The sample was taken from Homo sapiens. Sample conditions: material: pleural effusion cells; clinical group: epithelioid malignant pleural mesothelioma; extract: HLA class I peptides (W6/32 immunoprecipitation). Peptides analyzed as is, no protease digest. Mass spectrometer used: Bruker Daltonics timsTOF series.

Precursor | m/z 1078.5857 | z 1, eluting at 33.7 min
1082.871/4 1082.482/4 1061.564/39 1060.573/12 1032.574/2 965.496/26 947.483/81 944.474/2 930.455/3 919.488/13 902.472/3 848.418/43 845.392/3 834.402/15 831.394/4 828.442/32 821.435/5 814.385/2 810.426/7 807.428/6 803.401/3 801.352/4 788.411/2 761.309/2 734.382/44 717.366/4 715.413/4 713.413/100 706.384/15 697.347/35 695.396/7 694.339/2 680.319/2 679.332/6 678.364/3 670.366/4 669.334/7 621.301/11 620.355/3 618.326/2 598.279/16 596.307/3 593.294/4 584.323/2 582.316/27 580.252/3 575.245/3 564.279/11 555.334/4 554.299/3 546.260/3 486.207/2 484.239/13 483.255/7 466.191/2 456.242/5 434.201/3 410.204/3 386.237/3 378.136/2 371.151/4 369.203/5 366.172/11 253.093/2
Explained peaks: [(713.41, "y7+"), (947.48, "b9+"), (734.38, "b7+"), (848.42, "b8+"), (1061.56, "precursor-NH3+"), (828.44, "y8+"), (582.32, "int. PTGLNV"), (965.50, "y9+"), (706.38, "a7+"), (919.49, "a9+"), (1060.57, "precursor-H2O+"), (564.28, "b5+"), (621.30, "b6+"), (366.17, "b3+"), (810.43, "y8-H2O+"), (483.26, "int. PTGLN"), (695.40, "y7-H2O+"), (371.15, "int. DPTG"), (593.29, "a6+"), (831.39, "b8-NH3+"), (546.26, "b5-H2O+"), (930.46, "b9-NH3+"), (253.09, "int. HD")]
Match: IHDPTGLNVL (near certain)
Mods: none; Chemical formula: C48H79N13O15; Error: -3.2 ppm; Bonds covered: 8 of 9; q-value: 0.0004; Precursor neutral mass: 1077.578 Da; Order not fixed by the main ion series: P4-T5